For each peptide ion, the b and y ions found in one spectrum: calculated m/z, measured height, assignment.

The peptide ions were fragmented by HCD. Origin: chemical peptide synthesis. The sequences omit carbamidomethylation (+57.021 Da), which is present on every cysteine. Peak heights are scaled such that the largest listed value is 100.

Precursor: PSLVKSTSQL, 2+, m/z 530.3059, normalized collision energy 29
| 132.102 | 26 | <y1>;
| 185.092 | 67 | <b2>;
| 260.160 | 11 | <y2>;
| 298.176 | 41 | <b3>;
| 347.193 | 8 | <y3>;
| 397.245 | 42 | <b4>;
| 400.729 | 4 | <b8(2+)>;
| 448.240 | 2 | <y4>;
| 464.759 | 30 | <b9(2+)>;
| 525.340 | 10 | <b5>;
| 535.272 | 9 | <y5>;
| 612.372 | 7 | <b6>;
| 663.367 | 52 | <y6>;
| 713.419 | 10 | <b7>;
| 762.436 | 55 | <y7>;
| 800.451 | 18 | <b8>;
| 875.520 | 73 | <y8>;
| 928.510 | 29 | <b9>;
| 962.552 | 100 | <y9>

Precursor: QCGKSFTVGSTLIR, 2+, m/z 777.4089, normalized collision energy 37
| 175.119 | 42 | <y1>;
| 289.096 | 13 | <b2>;
| 589.367 | 6 | <y5>;
| 646.388 | 42 | <y6>;
| 745.457 | 25 | <y7>;
| 846.504 | 48 | <y8>;
| 993.573 | 40 | <y9>;
| 1080.605 | 100 | <y10>;
| 1265.721 | 30 | <y12>

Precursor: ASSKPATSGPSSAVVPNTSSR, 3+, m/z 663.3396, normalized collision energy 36
| 159.076 | 7 | <b2>;
| 175.119 | 7 | <y1>;
| 262.151 | 2 | <y2>;
| 331.167 | 17 | <y6(2+)>;
| 349.183 | 3 | <y3>;
| 374.203 | 2 | <b4>;
| 380.701 | 1 | <y7(2+)>;
| 442.727 | 2 | <b10(2+)>;
| 450.231 | 6 | <y4>;
| 542.293 | 3 | <b6>;
| 564.274 | 7 | <y5>;
| 565.278 | 4 | <b13(2+)>;
| 661.326 | 100 | <y6>;
| 673.339 | 1 | <y14(2+)>;
| 730.373 | 4 | <b8>;
| 759.381 | 2 | <y16(2+)>;
| 760.395 | 35 | <y7>;
| 787.394 | 17 | <b9>;
| 859.463 | 28 | <y8>;
| 930.500 | 8 | <y9>;
| 971.479 | 3 | <b11>;
| 1058.511 | 2 | <b12>;
| 1104.564 | 4 | <y11>;
| 1129.548 | 8 | <b13>;
| 1228.617 | 4 | <b14>

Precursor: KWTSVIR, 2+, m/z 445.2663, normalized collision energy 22
| 175.119 | 5 | <y1>;
| 288.203 | 1 | <y2>;
| 315.182 | 6 | <b2>;
| 381.219 | 2 | <y6(2+)>;
| 387.271 | 1 | <y3>;
| 416.229 | 2 | <b3>;
| 474.303 | 9 | <y4>;
| 575.351 | 69 | <y5>;
| 602.330 | 1 | <b5>;
| 715.414 | 2 | <b6>;
| 761.430 | 100 | <y6>